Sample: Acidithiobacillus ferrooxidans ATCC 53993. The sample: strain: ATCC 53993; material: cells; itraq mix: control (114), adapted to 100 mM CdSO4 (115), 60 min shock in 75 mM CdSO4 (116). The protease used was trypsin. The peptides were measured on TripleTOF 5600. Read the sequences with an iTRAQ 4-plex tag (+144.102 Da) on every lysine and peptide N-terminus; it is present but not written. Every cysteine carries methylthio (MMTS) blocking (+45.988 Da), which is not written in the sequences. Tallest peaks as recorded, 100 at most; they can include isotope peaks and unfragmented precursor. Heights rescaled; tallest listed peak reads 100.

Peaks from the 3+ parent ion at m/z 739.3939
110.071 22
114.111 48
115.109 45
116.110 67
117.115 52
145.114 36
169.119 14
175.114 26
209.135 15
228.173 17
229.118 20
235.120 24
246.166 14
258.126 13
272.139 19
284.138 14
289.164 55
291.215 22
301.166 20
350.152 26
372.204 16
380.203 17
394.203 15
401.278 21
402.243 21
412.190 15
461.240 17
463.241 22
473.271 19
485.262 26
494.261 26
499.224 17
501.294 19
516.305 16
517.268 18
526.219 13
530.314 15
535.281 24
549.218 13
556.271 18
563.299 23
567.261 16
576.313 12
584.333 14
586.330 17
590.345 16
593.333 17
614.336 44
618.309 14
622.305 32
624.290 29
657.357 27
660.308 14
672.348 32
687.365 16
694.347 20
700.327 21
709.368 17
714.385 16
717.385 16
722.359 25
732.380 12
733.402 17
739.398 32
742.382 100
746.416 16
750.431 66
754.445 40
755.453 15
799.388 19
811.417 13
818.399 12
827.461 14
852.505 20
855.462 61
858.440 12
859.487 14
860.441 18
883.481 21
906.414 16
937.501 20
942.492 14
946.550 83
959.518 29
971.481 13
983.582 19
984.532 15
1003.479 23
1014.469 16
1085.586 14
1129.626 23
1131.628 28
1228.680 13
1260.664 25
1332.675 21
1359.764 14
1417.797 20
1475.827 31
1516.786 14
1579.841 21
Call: MTWHVGEKVELTIDNR 0.90
Modified residues: only the fixed ones | Elemental formula: C92[13C]6H158N26[15N]2O28S | Bond coverage: 8 of 15 | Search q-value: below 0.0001 | Observed mass: 2215.160 Da | Order not shown by the fragments: M1-W3, G6-K8, E10-L11, I13-D14, N15-R16
Ion assignments:
- H immonium, 110.071
- tag reporter, 114.111
- tag reporter, 115.109
- tag reporter, 116.110
- tag reporter, 117.115
- y2-NH3+, 272.139
- y2+, 289.164
- y4+, 517.268
- a3+, 535.281
- y5+, 618.309
- b4+, 700.327
- y6-NH3+, 714.385
- parent-H2O+++, 733.402
- parent+++, 739.398
- y13++, 827.461
- y7+, 860.441
- y8-NH3+, 942.492
- y8+, 959.518
- y11+, 1417.797